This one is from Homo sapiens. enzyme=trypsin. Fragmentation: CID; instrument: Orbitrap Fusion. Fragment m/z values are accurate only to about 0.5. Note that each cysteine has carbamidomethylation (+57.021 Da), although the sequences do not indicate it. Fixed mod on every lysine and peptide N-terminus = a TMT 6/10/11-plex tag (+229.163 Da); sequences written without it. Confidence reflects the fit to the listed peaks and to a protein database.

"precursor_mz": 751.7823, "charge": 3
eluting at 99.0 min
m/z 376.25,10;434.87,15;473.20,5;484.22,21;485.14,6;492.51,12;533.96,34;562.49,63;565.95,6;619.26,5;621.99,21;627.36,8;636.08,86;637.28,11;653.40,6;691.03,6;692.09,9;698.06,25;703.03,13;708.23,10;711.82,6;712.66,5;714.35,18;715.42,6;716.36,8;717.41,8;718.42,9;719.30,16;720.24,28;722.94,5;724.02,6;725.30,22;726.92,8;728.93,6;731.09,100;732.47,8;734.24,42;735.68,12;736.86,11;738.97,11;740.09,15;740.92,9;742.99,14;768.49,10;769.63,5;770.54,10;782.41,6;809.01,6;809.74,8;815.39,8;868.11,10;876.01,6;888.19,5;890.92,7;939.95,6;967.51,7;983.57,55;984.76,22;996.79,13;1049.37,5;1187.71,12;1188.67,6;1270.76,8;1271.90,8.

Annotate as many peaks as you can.
714.35: y6
815.39: y7 +T
983.57: y9 +PA
492.51: y9++
565.95: y10++ +F
1187.71: y11 +G
742.99: y14++ +VVV
434.87: b6++
967.51: b7 +V
533.96: b8++ +V
562.49: b9++ +G
1270.76: b10 +F
636.08: b10++
720.24: b12++ +PA
770.54: b13++ +T
996.79: b17++
653.40: b4-NH3
715.42: y6 13C
984.76: y9 13C
1188.67: y11 13C
1271.90: b10 13C

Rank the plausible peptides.
RNIGVVVVGFPATPIIESR
Confidence in the match: 0.99